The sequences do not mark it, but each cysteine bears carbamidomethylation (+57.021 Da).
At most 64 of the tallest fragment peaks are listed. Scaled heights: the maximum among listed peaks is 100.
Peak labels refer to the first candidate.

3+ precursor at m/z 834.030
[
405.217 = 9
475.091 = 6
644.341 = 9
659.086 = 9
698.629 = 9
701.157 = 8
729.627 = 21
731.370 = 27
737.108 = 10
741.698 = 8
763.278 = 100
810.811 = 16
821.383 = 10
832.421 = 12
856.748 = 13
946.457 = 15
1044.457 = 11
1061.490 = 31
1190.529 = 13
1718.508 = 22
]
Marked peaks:
ion	m/z
y6+	644.341
y7+	731.370
y8+	832.421
y9+	946.457
y10+	1061.490
y11+	1190.529
b3+	405.217
b8+	821.383
y10-NH3+	1044.457
Candidate peptides:
- YQLGASSNSTDDAEDNTSTNNAPK, 0.90
Monoisotopic mass: 2499.0633 Da
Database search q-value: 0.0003

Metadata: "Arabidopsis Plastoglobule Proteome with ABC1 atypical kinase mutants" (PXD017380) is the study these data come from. Organism(s): Arabidopsis thaliana. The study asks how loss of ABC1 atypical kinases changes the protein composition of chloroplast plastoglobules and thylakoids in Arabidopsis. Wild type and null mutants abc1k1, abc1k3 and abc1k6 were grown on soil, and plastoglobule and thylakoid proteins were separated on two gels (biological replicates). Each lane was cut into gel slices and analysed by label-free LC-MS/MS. Conditions of this sample: strain: Col-0; time: 2.5 weeks growth; medium: soil, 16 hour photoperiod. enzyme=trypsin. Note that the instrument was Q Exactive.